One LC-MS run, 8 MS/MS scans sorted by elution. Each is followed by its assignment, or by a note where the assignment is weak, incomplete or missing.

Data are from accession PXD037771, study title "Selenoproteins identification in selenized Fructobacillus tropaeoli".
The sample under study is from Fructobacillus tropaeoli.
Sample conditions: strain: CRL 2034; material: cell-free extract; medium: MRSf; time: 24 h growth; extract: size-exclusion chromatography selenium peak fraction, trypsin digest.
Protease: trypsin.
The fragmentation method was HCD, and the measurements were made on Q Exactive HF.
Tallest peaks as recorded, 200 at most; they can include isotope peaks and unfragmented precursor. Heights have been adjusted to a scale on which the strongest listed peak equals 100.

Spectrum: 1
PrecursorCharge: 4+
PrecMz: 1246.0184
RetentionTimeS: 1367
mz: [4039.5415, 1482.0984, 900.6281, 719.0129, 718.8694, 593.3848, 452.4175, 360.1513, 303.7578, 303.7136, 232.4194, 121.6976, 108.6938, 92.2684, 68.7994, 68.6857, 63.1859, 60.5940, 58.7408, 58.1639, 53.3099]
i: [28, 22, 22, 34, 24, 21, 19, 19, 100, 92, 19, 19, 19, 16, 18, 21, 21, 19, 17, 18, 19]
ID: not identified

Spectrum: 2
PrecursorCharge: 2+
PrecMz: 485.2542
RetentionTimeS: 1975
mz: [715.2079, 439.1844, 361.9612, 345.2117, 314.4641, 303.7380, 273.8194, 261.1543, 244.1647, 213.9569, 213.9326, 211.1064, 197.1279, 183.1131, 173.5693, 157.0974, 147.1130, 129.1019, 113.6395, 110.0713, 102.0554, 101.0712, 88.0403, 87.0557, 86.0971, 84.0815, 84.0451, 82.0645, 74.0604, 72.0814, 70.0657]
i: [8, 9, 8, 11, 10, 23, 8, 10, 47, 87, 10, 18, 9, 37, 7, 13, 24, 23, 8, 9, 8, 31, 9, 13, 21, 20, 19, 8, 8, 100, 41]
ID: [Gln->pyro-Glu]-QVQNTATPK [about even, 55%]; else none of these [about even, 45%]
Assignments:
imm(P) 70.07
imm(V) 72.08
imm(T) 74.06
a1 84.05
imm(K-NH3) 84.08
imm(N) 87.06
imm(Q) 101.07
y1-H2O 129.10
y1 147.11
a2 183.11
b2 211.11
y2 244.16
y3 345.21

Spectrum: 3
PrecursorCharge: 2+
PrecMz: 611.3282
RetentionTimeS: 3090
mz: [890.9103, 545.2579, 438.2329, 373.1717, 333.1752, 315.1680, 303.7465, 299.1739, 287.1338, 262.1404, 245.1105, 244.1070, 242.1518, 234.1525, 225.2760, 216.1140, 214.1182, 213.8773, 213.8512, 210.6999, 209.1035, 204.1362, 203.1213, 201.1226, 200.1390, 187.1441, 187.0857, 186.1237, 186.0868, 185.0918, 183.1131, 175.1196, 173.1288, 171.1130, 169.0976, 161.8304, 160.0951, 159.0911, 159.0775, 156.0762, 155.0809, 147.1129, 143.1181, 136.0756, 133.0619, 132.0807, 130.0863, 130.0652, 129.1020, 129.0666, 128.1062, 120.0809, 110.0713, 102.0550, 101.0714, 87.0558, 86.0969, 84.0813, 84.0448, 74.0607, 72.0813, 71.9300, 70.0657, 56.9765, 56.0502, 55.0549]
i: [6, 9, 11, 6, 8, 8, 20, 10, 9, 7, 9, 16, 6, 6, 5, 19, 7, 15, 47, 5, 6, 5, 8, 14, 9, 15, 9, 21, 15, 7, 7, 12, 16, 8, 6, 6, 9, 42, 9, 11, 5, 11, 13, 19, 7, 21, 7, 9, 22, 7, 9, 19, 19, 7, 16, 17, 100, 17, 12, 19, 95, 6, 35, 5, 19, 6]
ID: VTNAIADVSFGK [about even, 55%]; else none of these [about even, 45%]
Assignments:
imm(V) 72.08
imm(T) 74.06
imm(K-NH3) 84.08
imm(L/I) 86.10
imm(N) 87.06
imm(F) 120.08
y1-H2O 129.10
y1-NH3 130.09
y1 147.11
a2 173.13
b2-H2O 183.11
y2-H2O 186.12
b2 201.12
y2 204.14
int TNA 287.13
int NAI 299.17
b3 315.17
int ADVS 373.17
y4 438.23

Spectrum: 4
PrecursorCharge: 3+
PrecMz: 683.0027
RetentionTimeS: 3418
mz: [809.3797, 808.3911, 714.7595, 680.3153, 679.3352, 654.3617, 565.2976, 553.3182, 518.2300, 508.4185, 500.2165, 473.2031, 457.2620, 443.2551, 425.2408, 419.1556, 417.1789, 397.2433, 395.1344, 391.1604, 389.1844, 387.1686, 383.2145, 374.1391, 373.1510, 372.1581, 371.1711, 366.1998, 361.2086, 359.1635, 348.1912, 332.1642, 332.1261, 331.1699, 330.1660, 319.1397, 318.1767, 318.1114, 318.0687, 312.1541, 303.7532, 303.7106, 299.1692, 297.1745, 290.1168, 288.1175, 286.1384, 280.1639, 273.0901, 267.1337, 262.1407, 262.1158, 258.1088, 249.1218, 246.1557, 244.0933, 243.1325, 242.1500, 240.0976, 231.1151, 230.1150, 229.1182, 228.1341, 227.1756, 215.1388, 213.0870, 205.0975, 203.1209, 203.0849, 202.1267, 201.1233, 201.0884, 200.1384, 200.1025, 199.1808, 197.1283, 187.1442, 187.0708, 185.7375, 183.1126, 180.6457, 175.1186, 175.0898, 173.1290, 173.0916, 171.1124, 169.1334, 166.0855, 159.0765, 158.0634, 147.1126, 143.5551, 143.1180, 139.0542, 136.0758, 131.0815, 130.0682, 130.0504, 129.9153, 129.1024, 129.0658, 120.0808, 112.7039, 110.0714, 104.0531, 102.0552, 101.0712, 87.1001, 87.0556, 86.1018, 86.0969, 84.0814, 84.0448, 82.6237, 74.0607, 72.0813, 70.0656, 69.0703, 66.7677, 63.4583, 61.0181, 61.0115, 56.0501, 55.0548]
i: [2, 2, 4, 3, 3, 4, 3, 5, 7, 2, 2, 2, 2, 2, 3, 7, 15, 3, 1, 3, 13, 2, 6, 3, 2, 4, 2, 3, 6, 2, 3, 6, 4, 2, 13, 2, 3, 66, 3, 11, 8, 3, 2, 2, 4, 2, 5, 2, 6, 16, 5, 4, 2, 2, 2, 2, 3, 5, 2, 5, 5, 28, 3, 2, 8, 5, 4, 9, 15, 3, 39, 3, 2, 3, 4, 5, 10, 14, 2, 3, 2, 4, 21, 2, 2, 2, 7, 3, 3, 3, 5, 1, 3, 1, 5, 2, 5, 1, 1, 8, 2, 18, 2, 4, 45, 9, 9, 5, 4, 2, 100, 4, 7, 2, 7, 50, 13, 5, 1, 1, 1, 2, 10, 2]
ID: unknown

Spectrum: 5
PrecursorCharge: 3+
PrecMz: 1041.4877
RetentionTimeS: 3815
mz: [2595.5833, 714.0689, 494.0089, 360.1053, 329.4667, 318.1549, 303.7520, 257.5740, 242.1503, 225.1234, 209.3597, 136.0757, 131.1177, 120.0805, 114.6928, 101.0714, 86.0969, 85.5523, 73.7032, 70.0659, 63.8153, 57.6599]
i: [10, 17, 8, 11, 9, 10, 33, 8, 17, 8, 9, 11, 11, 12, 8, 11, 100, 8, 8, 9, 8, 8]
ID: no confident match

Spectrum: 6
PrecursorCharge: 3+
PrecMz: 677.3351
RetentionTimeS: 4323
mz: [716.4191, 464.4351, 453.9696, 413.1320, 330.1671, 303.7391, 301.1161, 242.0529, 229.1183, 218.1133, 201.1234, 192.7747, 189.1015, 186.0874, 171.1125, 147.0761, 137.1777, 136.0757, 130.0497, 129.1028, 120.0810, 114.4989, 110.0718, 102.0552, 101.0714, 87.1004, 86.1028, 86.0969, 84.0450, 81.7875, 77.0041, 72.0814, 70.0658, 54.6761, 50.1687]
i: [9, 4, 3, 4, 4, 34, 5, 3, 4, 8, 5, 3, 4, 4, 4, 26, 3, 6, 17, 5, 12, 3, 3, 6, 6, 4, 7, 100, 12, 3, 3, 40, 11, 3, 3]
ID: ISEVNESIAVLLDGQEDAQ [less likely, 25%]; else none of these [more likely than not, 75%]
Assignments:
imm(V) 72.08
imm(E-H2O) 84.05
imm(L/I) 86.10
imm(L/I) 13C 87.10
imm(Q) 101.07
imm(E) 102.06
y1-NH3 130.05
y1 147.08
int AV 171.11
int GQ 186.09
b2 201.12
y2 218.11
int EV 229.12
int DGQ 301.12
b3 330.17

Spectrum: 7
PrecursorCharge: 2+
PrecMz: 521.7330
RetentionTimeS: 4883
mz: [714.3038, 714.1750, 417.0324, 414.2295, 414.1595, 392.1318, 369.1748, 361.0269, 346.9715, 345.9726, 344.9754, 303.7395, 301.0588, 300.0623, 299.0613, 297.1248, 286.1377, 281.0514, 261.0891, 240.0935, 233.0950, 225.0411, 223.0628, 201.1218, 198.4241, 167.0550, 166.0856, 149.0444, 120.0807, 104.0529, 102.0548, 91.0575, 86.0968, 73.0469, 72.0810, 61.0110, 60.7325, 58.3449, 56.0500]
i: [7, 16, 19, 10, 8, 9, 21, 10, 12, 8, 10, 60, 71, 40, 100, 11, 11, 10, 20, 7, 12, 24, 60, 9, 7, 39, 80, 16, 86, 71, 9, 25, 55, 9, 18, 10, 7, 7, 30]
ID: not identified

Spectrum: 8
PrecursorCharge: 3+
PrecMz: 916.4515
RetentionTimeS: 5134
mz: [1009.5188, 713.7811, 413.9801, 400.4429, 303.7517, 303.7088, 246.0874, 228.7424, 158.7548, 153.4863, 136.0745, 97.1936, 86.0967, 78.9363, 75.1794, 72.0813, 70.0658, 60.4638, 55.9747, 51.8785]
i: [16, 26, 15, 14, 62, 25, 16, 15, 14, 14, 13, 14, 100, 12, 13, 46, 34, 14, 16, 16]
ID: unidentified